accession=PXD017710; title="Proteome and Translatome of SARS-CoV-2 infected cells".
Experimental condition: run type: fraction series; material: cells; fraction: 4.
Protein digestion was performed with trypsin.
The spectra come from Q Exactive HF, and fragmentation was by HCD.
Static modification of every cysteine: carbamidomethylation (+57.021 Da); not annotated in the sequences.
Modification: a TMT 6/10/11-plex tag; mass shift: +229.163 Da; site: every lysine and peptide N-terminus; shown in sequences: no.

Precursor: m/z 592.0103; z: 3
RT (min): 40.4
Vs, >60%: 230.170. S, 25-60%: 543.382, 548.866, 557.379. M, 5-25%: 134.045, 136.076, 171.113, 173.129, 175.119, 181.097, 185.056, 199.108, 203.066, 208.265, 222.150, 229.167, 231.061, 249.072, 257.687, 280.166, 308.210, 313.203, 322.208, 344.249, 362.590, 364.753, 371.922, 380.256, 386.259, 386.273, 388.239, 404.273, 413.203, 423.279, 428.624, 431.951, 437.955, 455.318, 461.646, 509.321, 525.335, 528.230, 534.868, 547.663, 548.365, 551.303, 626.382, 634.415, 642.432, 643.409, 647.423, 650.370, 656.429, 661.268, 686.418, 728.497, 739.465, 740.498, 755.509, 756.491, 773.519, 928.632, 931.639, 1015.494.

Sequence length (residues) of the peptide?
Residue count: 12.

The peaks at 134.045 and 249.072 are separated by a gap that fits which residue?
For a gap of 115.027, the match is aspartate (D), with residue mass 115.027.

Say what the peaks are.
134.05 -> y1, 249.07 -> y2, 661.27 -> y6, 386.27 -> b1, 222.15 -> b2++, 643.41 -> b4, 322.21 -> b4++, 756.49 -> b5, 557.38 -> b6++, 656.43 -> b8++, 231.06 -> y2-H2O, 525.34 -> b3-NH3, 626.38 -> b4-NH3, 313.20 -> b4-H2O++, 739.47 -> b5-NH3, 548.87 -> b6-NH3++, 647.42 -> b8-H2O++, 728.50 -> a5, 413.20 -> internal-PTVD, 528.23 -> internal-PTVDD, 230.17 -> intact tag

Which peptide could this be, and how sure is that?
  RGVTIKPTVDDD (99%)